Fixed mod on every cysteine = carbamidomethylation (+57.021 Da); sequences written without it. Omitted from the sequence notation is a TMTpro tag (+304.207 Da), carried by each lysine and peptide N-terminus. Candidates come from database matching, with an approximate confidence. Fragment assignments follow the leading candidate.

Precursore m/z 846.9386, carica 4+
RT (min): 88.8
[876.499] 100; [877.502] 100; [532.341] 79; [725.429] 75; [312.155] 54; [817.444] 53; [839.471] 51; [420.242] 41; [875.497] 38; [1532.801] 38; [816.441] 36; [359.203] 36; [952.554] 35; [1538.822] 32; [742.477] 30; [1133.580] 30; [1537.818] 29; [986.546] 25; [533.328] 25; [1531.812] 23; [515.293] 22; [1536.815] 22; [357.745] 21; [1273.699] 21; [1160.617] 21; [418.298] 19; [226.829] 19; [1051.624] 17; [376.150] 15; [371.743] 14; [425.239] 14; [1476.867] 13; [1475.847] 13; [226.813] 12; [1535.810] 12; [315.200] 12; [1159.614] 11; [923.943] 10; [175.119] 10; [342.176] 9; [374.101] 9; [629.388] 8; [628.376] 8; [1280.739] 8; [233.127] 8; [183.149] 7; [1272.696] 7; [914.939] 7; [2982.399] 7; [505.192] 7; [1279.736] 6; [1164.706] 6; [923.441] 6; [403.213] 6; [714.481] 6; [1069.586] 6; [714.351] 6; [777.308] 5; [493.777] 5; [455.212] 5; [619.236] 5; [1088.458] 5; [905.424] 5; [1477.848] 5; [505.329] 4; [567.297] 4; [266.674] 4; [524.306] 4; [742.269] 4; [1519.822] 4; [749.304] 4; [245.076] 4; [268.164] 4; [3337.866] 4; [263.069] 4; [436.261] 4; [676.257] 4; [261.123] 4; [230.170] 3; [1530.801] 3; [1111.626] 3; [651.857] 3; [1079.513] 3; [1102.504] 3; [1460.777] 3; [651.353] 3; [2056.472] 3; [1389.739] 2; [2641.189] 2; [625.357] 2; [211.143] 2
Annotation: 175.119 (y1 +R) | 359.203 (y3 +PS) | 515.293 (y5 +GV) | 628.376 (y6 +L) | 725.429 (y7 +P) | 839.471 (y8 +N) | 420.242 (y8++) | 952.554 (y9 +L) | 1051.624 (y10 +V) | 1164.706 (y11 +I) | 1279.736 (y12 +D) | 1475.847 (y14 +PV) | 418.298 (b1 +I) | 532.341 (b2 +N) | 629.388 (b3 +P) | 742.477 (b4 +I) | 986.546 (b6 +ED) | 1133.580 (b7 +M[+15.9949]) | 342.176 (y3-NH3) | 1069.586 (b7-CH4SO) | 714.481 (a4) | 268.164 (int PLG) | 312.155 (int PVD) | 376.150 (int PYD) | 425.239 (int PVDI) | 455.212 (int PIED) | 505.192 (int IEDM[+15.9949]) | 524.306 (int PVDIV) | 619.236 (int PYDEN) | 676.257 (int PYDENG) | 1280.739 (y12 isotope)
Possible identities: {"INPIEDM[+15.9949]PYDENGTPVDIVLNPLGVPSR": "99%"}
Formula: C143[13C]7H239N35[15N]2O49S; Monoisotopic mass: 3383.7244 Da; Intensity explained: 44%; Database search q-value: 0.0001; Precursor neutral mass: 3383.725 Da; Order not shown by the fragments: E5-D6, P8-T14, P15-V16, G24-V25, P26-S27

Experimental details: For digestion, trypsin was used. Mass spectrometer: Orbitrap Fusion Lumos.